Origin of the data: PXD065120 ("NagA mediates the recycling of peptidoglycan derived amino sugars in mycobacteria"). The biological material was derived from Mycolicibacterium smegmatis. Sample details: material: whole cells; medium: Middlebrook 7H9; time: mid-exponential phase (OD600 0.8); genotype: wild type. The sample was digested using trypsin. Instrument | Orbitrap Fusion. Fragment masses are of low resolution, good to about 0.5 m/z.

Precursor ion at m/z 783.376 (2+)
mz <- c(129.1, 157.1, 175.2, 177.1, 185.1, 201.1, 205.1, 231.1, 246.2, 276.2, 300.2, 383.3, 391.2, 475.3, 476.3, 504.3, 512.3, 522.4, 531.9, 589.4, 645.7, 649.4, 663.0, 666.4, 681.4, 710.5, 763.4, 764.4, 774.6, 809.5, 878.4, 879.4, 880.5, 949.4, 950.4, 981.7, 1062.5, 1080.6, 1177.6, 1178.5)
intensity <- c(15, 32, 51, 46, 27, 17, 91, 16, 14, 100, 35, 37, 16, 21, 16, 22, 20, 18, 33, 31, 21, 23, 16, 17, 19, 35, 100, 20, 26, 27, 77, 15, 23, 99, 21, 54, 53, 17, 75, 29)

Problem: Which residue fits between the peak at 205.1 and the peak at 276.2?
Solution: The distance between the peaks is 71.1, which fits the residue mass of alanine (A), 71.0.

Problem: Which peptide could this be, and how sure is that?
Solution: GFALDLADGGHEHAR
Match confidence: very strong
Runners-up: none close

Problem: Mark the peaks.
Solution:
y1: 175.2
y2: 246.2
y3: 383.3
y4: 512.3
y5: 649.4
y7: 763.4
y8: 878.4
y9: 949.4
y9^2: 475.3
y10: 1062.5
y10^2: 531.9
y11: 1177.6
y13^2: 681.4
b2: 205.1
b3: 276.2
b5: 504.3
y1-H2O: 157.1
a2: 177.1
y11^2 or a6: 589.4
parent-H2O^2: 774.6
y7 M+1: 764.4
y8 M+1: 879.4
y9 M+1: 950.4
y11 M+1: 1178.5

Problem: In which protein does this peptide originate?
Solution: Methyltransferase type 11 (MSMEI_4202, I7GD84), residues 88 to 102.

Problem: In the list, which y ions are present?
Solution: y1, y2, y3, y4, y5, y7, y8, y9, y10, y11 and y13.